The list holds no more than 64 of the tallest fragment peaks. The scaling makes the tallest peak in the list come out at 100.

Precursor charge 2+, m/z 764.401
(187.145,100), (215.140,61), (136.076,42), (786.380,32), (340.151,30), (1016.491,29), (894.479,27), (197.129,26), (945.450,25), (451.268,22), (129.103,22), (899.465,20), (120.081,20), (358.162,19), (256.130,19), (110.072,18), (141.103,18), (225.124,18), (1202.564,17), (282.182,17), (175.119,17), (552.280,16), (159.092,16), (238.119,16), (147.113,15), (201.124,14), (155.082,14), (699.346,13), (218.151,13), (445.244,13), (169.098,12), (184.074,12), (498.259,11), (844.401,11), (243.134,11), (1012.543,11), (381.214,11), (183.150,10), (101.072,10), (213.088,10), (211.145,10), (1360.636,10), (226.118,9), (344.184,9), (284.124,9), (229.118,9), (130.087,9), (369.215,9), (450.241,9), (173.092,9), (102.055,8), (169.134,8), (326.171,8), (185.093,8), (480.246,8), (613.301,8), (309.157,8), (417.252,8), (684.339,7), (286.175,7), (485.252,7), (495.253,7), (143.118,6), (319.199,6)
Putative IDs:
* TLETALLSFGNYAK: 90%
Chemical formula: C70H110N16O22
Share of listed intensity explained: 52%
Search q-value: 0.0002
Protein's organism: Neurospora crassa
Annotated peaks:
* 102.055 = imm E
* 120.081 = imm F
* 129.103 = y1-H2O
* 130.087 = y1-NH3
* 136.076 = imm Y
* 147.113 = y1
* 155.082 = TA-H2O internal
* 173.092 = TA internal
* 187.145 = a2
* 197.129 = b2-H2O
* 201.124 = y2-NH3
* 215.140 = b2
* 218.151 = y2
* 225.124 = LE-H2O internal
* 243.134 = LE internal
* 286.175 = TAL internal
* 326.171 = b3-H2O
* 344.184 = b3
* 381.214 = y3
* 450.241 = y8^2
* 495.253 = y4
* 498.259 = b5-H2O
* 552.280 = y5
* 699.346 = y6
* 786.380 = y7
* 899.465 = y8
* 1012.543 = y9

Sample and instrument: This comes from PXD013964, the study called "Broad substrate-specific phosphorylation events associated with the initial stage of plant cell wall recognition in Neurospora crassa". The biological source of the sample is Neurospora crassa. The sample: strain: FGSC 2489; genotype: wild type; medium: Vogel's salts, pre-grown on 2% sucrose; treatment: cellobiose; dose: 0.5%; time: 2 minute. The digestion used trypsin. These spectra were measured on Q Exactive.